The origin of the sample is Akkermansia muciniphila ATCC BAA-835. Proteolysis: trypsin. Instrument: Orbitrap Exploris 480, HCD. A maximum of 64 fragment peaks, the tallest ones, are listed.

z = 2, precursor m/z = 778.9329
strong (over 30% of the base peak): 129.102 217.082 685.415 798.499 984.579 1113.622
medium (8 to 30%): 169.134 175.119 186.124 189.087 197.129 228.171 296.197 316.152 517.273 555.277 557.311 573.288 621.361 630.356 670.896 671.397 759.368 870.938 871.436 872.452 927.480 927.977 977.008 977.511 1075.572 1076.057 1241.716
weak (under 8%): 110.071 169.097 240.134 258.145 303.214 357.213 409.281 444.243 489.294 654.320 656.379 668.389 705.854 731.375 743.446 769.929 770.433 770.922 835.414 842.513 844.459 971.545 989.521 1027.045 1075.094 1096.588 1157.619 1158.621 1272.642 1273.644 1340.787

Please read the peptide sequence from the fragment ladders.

Neutral precursor mass: 1555.851 Da, from m/z 778.9329 at charge 2+.

Reading from the C-terminal end, the y series starts at water plus a proton (19.018):
y1 175.119: +156.101 = R
y2 303.214: +128.095 = K
y3 489.294: +186.080 = W
y5 685.415: +196.121 = a mass that would fit P + V
y6 798.499: +113.084 = L/I
y7 984.579: +186.080 = W
y8 1113.622: +129.043 = E
y9 1241.716: +128.094 = K
y10 1340.787: +99.071 = V
Subtracting the last y ion from MH+: 216.07 = a mass that would fit D + T, or E + S

Stepping through the b ions from the N-terminus, beginning from a proton (1.007):
b2 217.082: +216.075 = a mass that would fit C + L/I, or D + T, or E + S
b3 316.152: +99.070 = V
b4 444.243: +128.091 = K
b5 573.288: +129.045 = E
b6 759.368: +186.080 = W
b7 872.452: +113.084 = L/I

These singly charged ions give only part of the sequence: {216.075}VKEWL{196.121}WKR. I and L are not distinguished.

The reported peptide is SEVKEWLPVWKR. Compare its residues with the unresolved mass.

216.075 Da is SE, whose residues add up to 216.075.
196.121 Da is PV, whose residues add up to 196.121.
Total: 1555.851 Da calculated, 1555.851 Da from the precursor.

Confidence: very strong
Peak labels:
- y(1), 175.119
- y(2), 303.214
- y(3), 489.294
- y(5), 685.415
- y(6), 798.499
- y(7), 984.579
- y(8), 1113.622
- y(8)++, 557.311
- y(9), 1241.716
- y(9)++, 621.361
- y(10), 1340.787
- y(10)++, 670.896
- b(2), 217.082
- b(3), 316.152
- b(4), 444.243
- b(5), 573.288
- b(6), 759.368
- b(7), 872.452
- y(5)-NH3, 668.389
- y(8)-NH3, 1096.588
- b(5)-H2O, 555.277
- a(2), 189.087
- a(6), 731.375
- a(7), 844.459
- prec-H2O++, 769.929
- internal-PV-CO, 169.134
- internal-PV, 197.129
- internal-VK, 228.171
- internal-KE-H2O, 240.134
- internal-KE, 258.145
- internal-EVK, 357.213
- y(10)++ isotope, 671.397
- prec-H2O++ isotope, 770.433
Probably co-isolated: GKPVVLAASTHDGEEVLIAEAAR/3 at m/z 778.42, with b(2) 186.124, y(5) 517.273, y(6) 630.356, y(7) 743.446, y(8) 842.513, y(11) 1157.619, y(12) 1272.642